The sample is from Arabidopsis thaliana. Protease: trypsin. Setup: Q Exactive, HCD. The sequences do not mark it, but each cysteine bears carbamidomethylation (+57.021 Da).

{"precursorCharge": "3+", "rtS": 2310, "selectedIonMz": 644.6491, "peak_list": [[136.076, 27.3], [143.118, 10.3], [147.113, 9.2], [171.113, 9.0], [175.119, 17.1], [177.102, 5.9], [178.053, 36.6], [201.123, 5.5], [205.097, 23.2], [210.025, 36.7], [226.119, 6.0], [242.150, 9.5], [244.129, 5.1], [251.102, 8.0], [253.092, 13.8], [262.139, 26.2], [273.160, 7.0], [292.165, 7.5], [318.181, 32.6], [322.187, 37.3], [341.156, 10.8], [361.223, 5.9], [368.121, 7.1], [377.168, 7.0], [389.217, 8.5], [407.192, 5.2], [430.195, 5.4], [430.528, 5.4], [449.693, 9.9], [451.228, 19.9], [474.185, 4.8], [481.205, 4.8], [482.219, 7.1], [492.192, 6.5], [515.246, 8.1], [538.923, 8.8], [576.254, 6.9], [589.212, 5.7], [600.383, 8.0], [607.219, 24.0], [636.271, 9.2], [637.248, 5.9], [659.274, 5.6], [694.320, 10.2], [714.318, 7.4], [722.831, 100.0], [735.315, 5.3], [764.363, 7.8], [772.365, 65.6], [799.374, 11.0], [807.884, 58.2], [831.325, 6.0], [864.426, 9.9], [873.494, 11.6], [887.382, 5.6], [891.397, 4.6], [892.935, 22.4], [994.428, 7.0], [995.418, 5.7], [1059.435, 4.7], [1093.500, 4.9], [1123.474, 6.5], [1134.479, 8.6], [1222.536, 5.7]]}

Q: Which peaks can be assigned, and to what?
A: 175.119 y1, 322.187 y2, 451.228 y3, 226.119 y3^2, 576.254 y9^2, 694.320 y11^2, 722.831 y12^2, 772.365 y13^2, 807.884 y14^2, 538.923 y14^3, 864.426 y15^2, 892.935 y16^2, 205.097 b2, 318.181 b3, 389.217 b4, 891.397 y7-17, 1134.479 y9-17, 636.271 y10-17^2, 714.318 y12-17^2, 799.374 y14-17^2, 177.102 a2, 361.223 a4, 143.118 int GL-28, 171.113 int GL, 242.150 int GLA

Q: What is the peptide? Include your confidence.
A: FGLAVGVHNEEGRDEFR
Probability correct: 99%